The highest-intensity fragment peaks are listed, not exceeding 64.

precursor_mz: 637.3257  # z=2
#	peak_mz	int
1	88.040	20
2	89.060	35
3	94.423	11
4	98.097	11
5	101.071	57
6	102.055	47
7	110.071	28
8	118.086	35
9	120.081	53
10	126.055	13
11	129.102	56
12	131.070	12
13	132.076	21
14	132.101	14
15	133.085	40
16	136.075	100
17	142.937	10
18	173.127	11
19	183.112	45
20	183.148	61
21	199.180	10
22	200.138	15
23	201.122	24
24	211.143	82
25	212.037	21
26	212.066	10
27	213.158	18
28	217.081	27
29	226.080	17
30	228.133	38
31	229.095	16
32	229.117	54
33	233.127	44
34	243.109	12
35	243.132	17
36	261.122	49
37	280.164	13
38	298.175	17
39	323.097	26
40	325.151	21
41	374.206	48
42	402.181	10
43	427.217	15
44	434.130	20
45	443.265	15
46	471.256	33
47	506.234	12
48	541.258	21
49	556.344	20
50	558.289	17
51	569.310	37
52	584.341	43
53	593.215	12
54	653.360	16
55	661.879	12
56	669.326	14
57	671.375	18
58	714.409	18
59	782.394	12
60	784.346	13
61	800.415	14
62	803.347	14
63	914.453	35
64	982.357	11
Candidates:
- IPYPLSENNQV: 98%
Modified residues: none | Elemental formula: C57H88N14O19 | Monoisotopic mass: 1272.6350 Da | Mass error: +1.4 ppm | Cleavages seen: 8 of 10 | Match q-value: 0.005 | From protein: Squalene monooxygenase (SQLE, Q14534) | Residues: 208-218 | Order taken from the database: I1-P2, N9-Q10
Annotation: 101.071 = imm(Q) | 102.055 = imm(E) | 118.086 = y1 | 136.075 = imm(Y) | 183.148 = a2 | 211.143 = b2 | 228.133 = y2-H2O | 229.117 = y2-NH3 | 280.164 = internal PLS-H2O | 298.175 = internal PLS | 374.206 = b3 | 427.217 = internal PLSE | 443.265 = a4 | 471.256 = b4 | 541.258 = internal PLSEN | 556.344 = a5 | 558.289 = internal PYPLS | 584.341 = b5 | 653.360 = b6-H2O | 671.375 = b6 | 800.415 = b7 | 914.453 = b8

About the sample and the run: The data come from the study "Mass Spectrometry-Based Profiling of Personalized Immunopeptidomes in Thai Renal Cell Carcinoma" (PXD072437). Sample organism: Homo sapiens. Experimental condition: material: kidney tumour tissue; clinical group: renal cell carcinoma; extract: HLA class I immunopeptides (W6/32 immunoprecipitation); fraction: 3. Enzyme: none (no digestion step). Analysis was carried out on Q Exactive HF.